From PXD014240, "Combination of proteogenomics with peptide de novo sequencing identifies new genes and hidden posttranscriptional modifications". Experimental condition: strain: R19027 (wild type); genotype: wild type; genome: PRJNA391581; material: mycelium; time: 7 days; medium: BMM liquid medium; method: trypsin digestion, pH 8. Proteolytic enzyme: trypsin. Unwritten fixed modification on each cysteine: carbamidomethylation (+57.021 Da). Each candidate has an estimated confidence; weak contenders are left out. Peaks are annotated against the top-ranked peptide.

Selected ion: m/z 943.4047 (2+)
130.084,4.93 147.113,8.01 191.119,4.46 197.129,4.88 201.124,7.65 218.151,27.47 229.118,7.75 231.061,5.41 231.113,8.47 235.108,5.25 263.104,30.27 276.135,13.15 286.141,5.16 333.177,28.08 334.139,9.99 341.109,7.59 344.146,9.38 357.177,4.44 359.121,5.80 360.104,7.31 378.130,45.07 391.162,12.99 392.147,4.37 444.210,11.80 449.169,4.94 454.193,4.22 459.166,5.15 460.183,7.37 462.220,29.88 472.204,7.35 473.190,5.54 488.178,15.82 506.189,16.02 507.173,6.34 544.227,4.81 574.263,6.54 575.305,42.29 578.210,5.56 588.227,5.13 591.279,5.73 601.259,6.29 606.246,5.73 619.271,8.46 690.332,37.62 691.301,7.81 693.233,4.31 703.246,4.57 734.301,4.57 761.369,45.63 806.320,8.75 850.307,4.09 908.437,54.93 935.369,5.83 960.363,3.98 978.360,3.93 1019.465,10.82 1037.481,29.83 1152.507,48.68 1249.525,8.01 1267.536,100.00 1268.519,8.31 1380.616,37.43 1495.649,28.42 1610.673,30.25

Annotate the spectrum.
- 147.113: y1
- 218.151: y2
- 333.177: y3
- 462.220: y4
- 575.305: y5
- 690.332: y6
- 761.369: y7
- 908.437: y8
- 1037.481: y9
- 1152.507: y10
- 1267.536: y11
- 1380.616: y12
- 1495.649: y13
- 1610.673: y14
- 276.135: b3
- 391.162: b4
- 506.189: b5
- 619.271: b6
- 734.301: b7
- 130.084: y1-17
- 201.124: y2-17
- 444.210: y4-18
- 1019.465: y9-18
- 1249.525: y11-18
- 488.178: b5-18
- 601.259: b6-18
- 960.363: b9-18
- 591.279: a6
- 229.118: DL internal
- 231.061: DD internal
- 235.108: FD-28 internal
- 263.104: FD internal
- 334.139: AFD internal
- 344.146: DDL internal
- 360.104: DDE internal
- 378.130: FDD internal
- 392.147: DEF internal
- 449.169: AFDD internal
- 473.190: LDDE internal
- 507.173: DDEF internal

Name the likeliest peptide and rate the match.
GAFDDLDDEFADLEDAK (99%)

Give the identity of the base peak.
For m/z 1267.536, the assignment is y11: the last 11 residues (DDEFADLEDAK), charge 1+.

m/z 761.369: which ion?
The m/z 761.369 peak is y7, meaning the last 7 residues (ADLEDAK), charge 1+.

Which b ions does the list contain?
b3, b4, b5, b6 and b7.